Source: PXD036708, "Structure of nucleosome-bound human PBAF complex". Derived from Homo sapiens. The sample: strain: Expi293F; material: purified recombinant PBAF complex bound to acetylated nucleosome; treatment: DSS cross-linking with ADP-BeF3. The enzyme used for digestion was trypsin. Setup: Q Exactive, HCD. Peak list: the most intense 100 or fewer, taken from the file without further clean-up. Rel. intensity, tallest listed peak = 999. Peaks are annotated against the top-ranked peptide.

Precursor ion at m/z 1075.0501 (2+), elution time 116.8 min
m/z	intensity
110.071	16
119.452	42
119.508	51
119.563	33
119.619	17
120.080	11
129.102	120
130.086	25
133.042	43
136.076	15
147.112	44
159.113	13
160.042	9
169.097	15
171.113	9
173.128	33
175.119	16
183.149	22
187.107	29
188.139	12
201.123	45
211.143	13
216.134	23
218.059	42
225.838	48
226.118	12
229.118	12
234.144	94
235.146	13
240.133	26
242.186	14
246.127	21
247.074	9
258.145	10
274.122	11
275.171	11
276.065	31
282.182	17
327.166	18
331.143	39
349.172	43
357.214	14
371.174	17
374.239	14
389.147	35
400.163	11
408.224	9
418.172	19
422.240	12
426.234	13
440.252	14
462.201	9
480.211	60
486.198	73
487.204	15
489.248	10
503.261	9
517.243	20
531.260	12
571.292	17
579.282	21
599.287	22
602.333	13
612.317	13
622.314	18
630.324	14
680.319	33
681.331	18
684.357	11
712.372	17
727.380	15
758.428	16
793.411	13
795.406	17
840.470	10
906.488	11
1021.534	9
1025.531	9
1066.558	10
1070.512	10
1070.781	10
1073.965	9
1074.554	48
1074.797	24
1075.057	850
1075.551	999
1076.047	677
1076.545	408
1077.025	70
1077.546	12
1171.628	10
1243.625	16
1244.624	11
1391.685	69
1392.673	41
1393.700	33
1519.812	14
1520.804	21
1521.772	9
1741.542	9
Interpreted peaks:
147.112,y1
234.144,y2
349.172,y3
480.211,y4
579.282,y5
680.319,y6
793.411,y7
906.488,y8
1021.534,y9
1391.685,y12
1519.812,y13
1025.531,y18^2+
187.107,b2
357.214,b4
517.243,b5
630.324,b6
758.428,b7
1243.625,b11
622.314,b11^2+
129.102,y1-18
130.086,y1-17
216.134,y2-18
462.201,y4-18
169.097,b2-18
282.182,b3-18
612.317,b6-18
159.113,a2
489.248,a5
602.333,a6
1066.558,precursor-17^2+
1075.057,precursor^2+
240.133,SLG-18 internal
258.145,SLG internal
331.143,LGC[+57.0215] internal
371.174,PLC[+57.0215] internal
389.147,LC[+57.0215]D internal
418.172,SLGC[+57.0215] internal
486.198,PLC[+57.0215]D internal
599.287,PLC[+57.0215]DL internal
712.372,PLC[+57.0215]DLL internal
133.042,Imm-C(cam)
235.146,y2 isotope
487.204,PLC[+57.0215]D internal isotope
1075.551,precursor^2+ isotope
1076.047,precursor^2+ 2nd isotope
1076.545,precursor^2+ 3rd isotope
1244.624,b11 isotope
1520.804,y13 isotope
Top candidate: VSLGC[+57.0215]IKPLC[+57.0215]DLLTVMDSK, almost certain, 99%
Modified residues: carbamidomethylation on C5 and carbamidomethylation on C10; Theoretical neutral mass: 2148.0993 Da; Mass error: -6.3 ppm; Intensity explained: 80%; Bond coverage: 15 of 18; Protein's organism: Homo sapiens; Neutral mass: 2148.086 Da